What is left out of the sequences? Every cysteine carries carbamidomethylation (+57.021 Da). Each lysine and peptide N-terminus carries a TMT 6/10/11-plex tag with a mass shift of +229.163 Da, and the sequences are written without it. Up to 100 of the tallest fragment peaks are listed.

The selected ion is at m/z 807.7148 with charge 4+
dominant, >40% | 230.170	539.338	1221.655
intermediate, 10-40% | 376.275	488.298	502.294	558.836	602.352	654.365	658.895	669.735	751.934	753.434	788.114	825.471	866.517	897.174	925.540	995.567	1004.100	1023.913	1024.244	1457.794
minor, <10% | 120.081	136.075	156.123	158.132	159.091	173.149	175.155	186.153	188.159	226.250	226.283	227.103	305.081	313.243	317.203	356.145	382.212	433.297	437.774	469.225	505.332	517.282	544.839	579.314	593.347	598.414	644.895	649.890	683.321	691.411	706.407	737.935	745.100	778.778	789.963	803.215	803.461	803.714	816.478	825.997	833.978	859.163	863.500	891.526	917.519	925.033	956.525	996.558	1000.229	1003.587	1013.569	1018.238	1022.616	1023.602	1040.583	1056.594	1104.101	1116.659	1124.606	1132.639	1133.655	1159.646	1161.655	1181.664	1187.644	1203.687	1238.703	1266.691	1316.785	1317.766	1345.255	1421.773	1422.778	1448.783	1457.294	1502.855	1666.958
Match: SAEKEISLWFKPEELVDYK
Assignment confidence: confident, 99%
Elemental formula: C140[13C]16H243N27[15N]4O41; Calculated mass: 3226.8301 Da; Matched intensity: 69%; Cleavages seen: 17 of 18; Organism: Homo sapiens; Observed mass: 3226.830 Da
Fragment ions: 230.170 [cleaved tag], 539.338 [y2], 1221.655 [y8], 654.365 [y3], 658.895 [b8^2], 669.735 [b11^3], 602.352 [b7^2], 502.294 [b5^2], 376.275 [y1], 753.434 [y4], 558.836 [b6^2], 751.934 [b9^2], 788.114 [b14^3], 897.174 [b17^3], 866.517 [y5], 825.471 [b10^2], 1004.100 [b11^2], 995.567 [y6], 745.100 [b13^3], 863.500 [y10^2], 789.963 [y9^2], 956.525 [y11^2], 1203.687 [b7], 1056.594 [y13^2], 517.282 [b3], 159.091 [Imm-W], 803.714 [prec-17^4 M+1], 1316.785 [b8], 803.461 [prec-17^4], 356.145 [int(PEE)], 1003.587 [b5], 317.203 [b1], 649.890 [b8-18^2], 593.347 [b7-18^2], 1124.606 [y7], 120.081 [Imm-F], 683.321 [int(PEELVD)], 1181.664 [b14^2], 1502.855 [b9], 1345.255 [b17^2], 803.215 [prec-18^4], 691.411 [int(WFK)], 136.075 [Imm-Y], 1116.659 [b6], 505.332 [int(FK)], 227.103 [int(PE)], 437.774 [b4^2]

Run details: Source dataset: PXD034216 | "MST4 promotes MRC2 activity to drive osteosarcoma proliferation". This sample is of Homo sapiens origin. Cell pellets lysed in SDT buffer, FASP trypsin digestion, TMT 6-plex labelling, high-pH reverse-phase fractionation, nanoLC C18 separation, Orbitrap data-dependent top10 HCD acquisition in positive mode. Sample details: strain: SaOS-2; material: osteosarcoma cells; tmt mix: MST4 overexpression and empty vector control, three replicates each. For digestion, trypsin was used. Instrument: Orbitrap Fusion (fragmentation by HCD).